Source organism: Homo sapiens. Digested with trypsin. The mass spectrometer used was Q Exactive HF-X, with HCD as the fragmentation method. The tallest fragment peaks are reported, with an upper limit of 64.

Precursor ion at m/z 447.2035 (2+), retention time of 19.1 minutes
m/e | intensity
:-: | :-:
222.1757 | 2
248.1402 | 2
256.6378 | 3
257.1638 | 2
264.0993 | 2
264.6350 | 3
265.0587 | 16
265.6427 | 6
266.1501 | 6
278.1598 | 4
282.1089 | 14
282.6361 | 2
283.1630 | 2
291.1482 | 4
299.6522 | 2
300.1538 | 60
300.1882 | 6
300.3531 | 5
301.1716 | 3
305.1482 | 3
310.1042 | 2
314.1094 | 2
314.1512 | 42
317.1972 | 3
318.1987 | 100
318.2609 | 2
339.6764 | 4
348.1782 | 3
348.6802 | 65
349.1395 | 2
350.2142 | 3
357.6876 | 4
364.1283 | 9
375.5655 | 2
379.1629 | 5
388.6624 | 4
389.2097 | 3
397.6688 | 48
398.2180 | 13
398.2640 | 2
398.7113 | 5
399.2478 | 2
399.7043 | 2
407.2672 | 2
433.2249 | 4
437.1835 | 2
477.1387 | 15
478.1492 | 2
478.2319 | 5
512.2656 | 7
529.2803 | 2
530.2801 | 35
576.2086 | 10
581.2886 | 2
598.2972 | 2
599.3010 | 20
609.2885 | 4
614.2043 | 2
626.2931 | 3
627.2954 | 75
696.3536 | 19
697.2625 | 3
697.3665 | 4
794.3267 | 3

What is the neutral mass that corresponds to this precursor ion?
The value is 892.392 Da, the product of (m/z − 1.00728) and 2.

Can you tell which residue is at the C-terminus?
Arginine, symbol R.

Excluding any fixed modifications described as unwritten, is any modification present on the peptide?
Yes, list phosphorylation on S3 and a heavy SILAC label on R7.

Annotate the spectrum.
m/z 318.1987: y2
m/z 348.6802: y6-H3PO4²⁺
m/z 300.1538: y5-H3PO4²⁺
m/z 397.6688: y6²⁺
m/z 530.2801: y4
m/z 599.3010: y5-H3PO4
m/z 696.3536: y6-H3PO4
m/z 265.0587: internal-PS(+79.97)
m/z 477.1387: internal-PS(+79.97)PD
m/z 398.2180: p-H3PO4²⁺
m/z 576.2086: b5
m/z 364.1283: b3
m/z 512.2656: y4-H2O
m/z 300.1882: y2-H2O
m/z 266.1501: b3-H3PO4
m/z 265.6427: y4²⁺
m/z 478.2319: b5-H3PO4
m/z 433.2249: y3
m/z 388.6624: y6-H2O²⁺
m/z 794.3267: y6
m/z 256.6378: y4-H2O²⁺
m/z 301.1716: y2-NH3
m/z 349.1395: y5²⁺

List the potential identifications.
* VPS(+79.97)PDHR(+6.02)	secure, 99%

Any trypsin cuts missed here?
The peptide contains none.

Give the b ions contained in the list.
b3 and b5.

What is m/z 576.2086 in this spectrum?
The peak at m/z 576.2086 is the ion b5, which here means the first 5 residues (VPSPD), charge 1+.

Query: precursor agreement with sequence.
By calculation the m/z is 447.2023, which means an error of +2.8 ppm.